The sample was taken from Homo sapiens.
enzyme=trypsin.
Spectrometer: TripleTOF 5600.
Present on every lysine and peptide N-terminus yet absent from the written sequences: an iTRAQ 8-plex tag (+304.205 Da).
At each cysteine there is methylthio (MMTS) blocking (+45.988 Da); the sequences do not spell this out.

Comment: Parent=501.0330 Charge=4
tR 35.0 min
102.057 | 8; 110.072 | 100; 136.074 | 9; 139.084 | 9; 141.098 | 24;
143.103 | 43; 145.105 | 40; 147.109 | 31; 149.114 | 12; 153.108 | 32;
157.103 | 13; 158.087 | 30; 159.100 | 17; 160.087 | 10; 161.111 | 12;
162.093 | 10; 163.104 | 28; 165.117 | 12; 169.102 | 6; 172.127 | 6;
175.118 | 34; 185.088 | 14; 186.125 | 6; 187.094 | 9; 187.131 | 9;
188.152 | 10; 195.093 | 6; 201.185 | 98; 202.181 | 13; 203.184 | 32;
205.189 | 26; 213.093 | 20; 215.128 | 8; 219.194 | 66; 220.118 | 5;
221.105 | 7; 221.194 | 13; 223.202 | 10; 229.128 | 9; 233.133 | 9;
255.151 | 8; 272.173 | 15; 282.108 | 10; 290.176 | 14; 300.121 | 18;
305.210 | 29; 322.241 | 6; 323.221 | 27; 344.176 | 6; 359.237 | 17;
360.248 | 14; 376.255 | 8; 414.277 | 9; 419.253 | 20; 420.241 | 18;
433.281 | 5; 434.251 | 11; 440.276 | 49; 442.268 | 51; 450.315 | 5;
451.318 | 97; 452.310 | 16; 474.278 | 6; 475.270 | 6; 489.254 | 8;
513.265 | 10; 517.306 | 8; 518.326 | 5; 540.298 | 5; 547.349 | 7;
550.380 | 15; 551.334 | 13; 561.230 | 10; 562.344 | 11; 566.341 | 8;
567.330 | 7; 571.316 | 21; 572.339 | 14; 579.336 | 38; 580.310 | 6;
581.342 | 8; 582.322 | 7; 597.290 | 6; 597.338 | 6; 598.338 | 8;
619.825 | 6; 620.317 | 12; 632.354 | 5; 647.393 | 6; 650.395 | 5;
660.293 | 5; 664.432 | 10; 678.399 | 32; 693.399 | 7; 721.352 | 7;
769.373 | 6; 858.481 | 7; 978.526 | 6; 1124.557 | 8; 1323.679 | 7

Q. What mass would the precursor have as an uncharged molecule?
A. The value is 2000.103 Da, the product of (m/z − 1.00728) and 4.

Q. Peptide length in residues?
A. Its length is 12 residues.

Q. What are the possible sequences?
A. HHVPSDFNVNVK
Confidence: 0.99
Other candidates: none

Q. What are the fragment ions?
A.
mz,ion
110.072,H immonium
282.108,int(PSD-H2O)
300.121,int(PSD)
305.210,intact tag
414.277,a1+
442.268,b1+
451.318,y1+
489.254,b6++
550.380,y2+
551.334,a2+
561.230,int(PSDFN)
579.336,b2+
619.825,b8++
647.393,y3-NH3+
650.395,a3+
664.432,y3+
678.399,b3+
1124.557,b7+